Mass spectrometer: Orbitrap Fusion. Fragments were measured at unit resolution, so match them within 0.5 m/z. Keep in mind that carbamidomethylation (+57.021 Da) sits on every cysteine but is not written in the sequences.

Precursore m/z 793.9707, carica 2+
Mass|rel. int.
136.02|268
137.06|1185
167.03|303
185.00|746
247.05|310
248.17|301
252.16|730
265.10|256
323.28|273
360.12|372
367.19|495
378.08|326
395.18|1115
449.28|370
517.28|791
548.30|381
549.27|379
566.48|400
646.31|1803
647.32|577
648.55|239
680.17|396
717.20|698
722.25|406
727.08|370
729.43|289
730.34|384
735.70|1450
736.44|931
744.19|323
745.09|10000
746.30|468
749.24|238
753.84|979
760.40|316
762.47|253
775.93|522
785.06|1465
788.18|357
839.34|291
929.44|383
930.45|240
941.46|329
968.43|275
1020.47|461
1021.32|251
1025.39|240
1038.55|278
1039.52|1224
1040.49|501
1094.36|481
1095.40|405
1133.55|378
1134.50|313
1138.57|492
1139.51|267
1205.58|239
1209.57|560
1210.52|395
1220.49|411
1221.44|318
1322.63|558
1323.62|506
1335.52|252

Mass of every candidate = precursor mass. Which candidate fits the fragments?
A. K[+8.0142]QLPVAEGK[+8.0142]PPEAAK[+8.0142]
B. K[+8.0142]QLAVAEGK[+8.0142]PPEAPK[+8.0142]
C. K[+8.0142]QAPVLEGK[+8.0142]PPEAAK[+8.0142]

The answer is K[+8.0142]QLAVAEGK[+8.0142]PPEAPK[+8.0142], option B.

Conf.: 0.99
Explained peaks: 646.31 is y6, 785.06 is precursor-H2O 2+, 1039.52 is y10, 137.06 is y1-H2O, 252.16 is y2, 647.32 is y6 13C, 1209.57 is y12, 1322.63 is y13, 1323.62 is y13 13C, 1040.49 is y10 13C, 1138.57 is y11, 1020.47 is b10-H2O, 1210.52 is y12 13C, 730.34 is b7-H2O, 548.30 is b5, 549.27 is y5, 360.12 is b3-H2O, 449.28 is b4, 941.46 is b9, 378.08 is b3, 247.05 is b2-H2O, 1038.55 is b10, 968.43 is y9, 323.28 is y3, 1139.51 is y11 13C, 265.10 is b2, 1021.32 is b10-H2O 13C